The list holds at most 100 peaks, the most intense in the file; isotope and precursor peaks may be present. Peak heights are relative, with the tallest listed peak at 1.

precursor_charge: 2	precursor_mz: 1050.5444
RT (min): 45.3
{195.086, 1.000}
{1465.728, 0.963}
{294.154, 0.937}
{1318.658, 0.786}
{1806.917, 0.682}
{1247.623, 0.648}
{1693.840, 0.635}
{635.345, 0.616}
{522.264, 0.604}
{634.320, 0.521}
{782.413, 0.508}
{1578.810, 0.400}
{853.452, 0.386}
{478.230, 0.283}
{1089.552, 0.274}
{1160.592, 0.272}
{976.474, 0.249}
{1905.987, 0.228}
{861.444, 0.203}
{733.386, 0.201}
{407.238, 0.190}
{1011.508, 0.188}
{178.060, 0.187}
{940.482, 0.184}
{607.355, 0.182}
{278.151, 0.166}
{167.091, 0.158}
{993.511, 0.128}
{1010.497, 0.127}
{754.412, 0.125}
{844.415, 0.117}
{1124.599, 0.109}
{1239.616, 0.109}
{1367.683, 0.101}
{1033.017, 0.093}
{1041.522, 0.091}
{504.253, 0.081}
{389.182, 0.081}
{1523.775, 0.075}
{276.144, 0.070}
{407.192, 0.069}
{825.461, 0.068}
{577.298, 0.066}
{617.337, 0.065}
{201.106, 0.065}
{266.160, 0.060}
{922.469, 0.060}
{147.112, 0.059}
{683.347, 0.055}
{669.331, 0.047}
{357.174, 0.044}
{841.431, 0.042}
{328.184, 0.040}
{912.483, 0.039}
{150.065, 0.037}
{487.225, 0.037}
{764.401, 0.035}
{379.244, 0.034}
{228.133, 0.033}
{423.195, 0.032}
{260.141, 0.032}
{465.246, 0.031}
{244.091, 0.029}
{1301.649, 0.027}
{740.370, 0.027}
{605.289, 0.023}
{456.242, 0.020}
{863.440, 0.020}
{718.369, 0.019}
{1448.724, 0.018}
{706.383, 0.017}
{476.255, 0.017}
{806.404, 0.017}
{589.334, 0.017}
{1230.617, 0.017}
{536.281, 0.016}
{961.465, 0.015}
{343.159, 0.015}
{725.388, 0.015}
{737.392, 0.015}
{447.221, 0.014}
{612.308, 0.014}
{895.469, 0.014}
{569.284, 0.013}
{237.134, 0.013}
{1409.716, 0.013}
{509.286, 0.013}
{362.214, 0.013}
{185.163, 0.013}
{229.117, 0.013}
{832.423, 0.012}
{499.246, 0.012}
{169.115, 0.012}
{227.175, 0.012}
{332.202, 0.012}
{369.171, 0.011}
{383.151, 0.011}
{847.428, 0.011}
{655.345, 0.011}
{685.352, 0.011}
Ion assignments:
| m/z | ion |
|---|---|
| 147.112 | y1 |
| 278.151 | y2 |
| 407.192 | y3 |
| 478.230 | y4 |
| 577.298 | y5 |
| 634.320 | y6 |
| 733.386 | y7 |
| 861.444 | y8 |
| 976.474 | y9 |
| 1089.552 | y10 |
| 1160.592 | y11 |
| 1247.623 | y12 |
| 1318.658 | y13 |
| 1465.728 | y14 |
| 1578.810 | y15 |
| 1693.840 | y16 |
| 847.428 | y16^2 |
| 1806.917 | y17 |
| 1905.987 | y18 |
| 195.086 | b2 |
| 294.154 | b3 |
| 407.238 | b4 |
| 522.264 | b5 |
| 635.345 | b6 |
| 782.413 | b7 |
| 853.452 | b8 |
| 940.482 | b9 |
| 1124.599 | b11 |
| 1367.683 | b13 |
| 1523.775 | b15 |
| 260.141 | y2-H2O |
| 389.182 | y3-H2O |
| 844.415 | y8-NH3 |
| 536.281 | y10-H2O^2 |
| 276.144 | b3-H2O |
| 504.253 | b5-H2O |
| 617.337 | b6-H2O |
| 764.401 | b7-H2O |
| 922.469 | b9-H2O |
| 993.511 | b10-H2O |
| 167.091 | a2 |
| 266.160 | a3 |
| 379.244 | a4 |
| 607.355 | a6 |
| 825.461 | a8 |
| 912.483 | a9 |
| 1041.522 | parent-H2O^2 |
| 228.133 | int(QV) |
| 229.117 | int(LD) |
| 237.134 | int(HV) |
| 244.091 | int(DQ) |
| 328.184 | int(VLD) |
| 343.159 | int(DQV) |
| 357.174 | int(LDQ) |
| 447.221 | int(DLFA) |
| 456.242 | int(LDQV) |
| 465.246 | int(HVLD) |
Peptide call: GHVLDLFASALDQVGVAEMK (confidence 99%)
Molecular formula: C93H150N24O29S
Bonds covered: 18 of 19
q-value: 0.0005
Order taken from the database: G1-H2

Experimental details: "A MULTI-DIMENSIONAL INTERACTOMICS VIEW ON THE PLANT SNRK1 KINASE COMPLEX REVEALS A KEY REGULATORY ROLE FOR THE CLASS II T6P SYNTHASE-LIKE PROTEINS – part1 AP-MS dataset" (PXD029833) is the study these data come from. The sample was sourced from Arabidopsis thaliana. Proteins were proteolysed with trypsin.